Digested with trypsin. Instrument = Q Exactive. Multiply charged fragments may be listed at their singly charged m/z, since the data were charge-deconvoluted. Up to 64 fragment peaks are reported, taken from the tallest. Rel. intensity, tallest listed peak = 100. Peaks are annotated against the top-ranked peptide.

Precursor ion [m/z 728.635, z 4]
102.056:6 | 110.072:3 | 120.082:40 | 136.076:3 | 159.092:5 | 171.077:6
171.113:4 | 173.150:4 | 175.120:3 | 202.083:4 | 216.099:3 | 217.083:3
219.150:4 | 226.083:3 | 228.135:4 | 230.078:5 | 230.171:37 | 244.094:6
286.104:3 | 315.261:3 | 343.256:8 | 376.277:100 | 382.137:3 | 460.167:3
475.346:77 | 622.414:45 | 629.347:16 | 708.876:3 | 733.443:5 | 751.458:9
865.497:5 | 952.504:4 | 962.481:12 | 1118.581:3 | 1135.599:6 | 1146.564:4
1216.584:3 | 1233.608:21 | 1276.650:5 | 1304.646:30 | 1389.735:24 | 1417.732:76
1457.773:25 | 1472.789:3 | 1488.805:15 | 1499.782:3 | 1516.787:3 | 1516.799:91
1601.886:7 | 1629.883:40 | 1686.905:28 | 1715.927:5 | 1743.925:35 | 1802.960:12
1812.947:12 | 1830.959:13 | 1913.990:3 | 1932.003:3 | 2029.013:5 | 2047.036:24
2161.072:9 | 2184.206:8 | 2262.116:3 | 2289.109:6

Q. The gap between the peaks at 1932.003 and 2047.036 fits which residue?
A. The match is aspartate (D): gap 115.033, residue mass 115.027.

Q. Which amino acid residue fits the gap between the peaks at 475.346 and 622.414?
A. A difference of 147.068 is observed; it matches phenylalanine (F), residue mass 147.068.

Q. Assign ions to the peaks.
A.
  102.056 imm. E
  120.082 imm. F
  171.113 LG internal
  202.083 GGS internal
  216.099 NE-CO internal
  217.083 TD internal
  226.083 NE-H2O internal
  228.135 LGG internal
  230.078 DN internal
  230.171 cleaved tag
  244.094 NE internal
  315.261 a1
  343.256 b1
  376.277 y1
  460.167 TDNE internal
  475.346 y2
  622.414 y3
  629.347 b4
  733.443 y4-H2O
  751.458 y4
  865.497 y5
  962.481 b7
  1118.581 b8
  1216.584 b9-NH3
  1233.608 b9
  1276.650 a10
  1304.646 b10
  1389.735 a11
  1417.732 b11
  1488.805 a12
  1499.782 b12-NH3
  1516.799 b12
  1601.886 a13
  1629.883 b13
  1686.905 b14
  1715.927 a15
  1743.925 b15
  1802.960 a16
  1812.947 b16-H2O
  1830.959 b16
  1913.990 b17-H2O
  1932.003 b17
  2029.013 b18-H2O
  2047.036 b18
  2161.072 b19

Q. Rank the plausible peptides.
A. (tmt)-LNGDFADRDAIVLGGSTDNEFVK(tmt) [high]

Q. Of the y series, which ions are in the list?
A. y1, y2, y3, y4 and y5.

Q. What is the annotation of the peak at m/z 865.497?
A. Identity of m/z 865.497: y5 - the last 5 residues (NEFVK), charge 1+.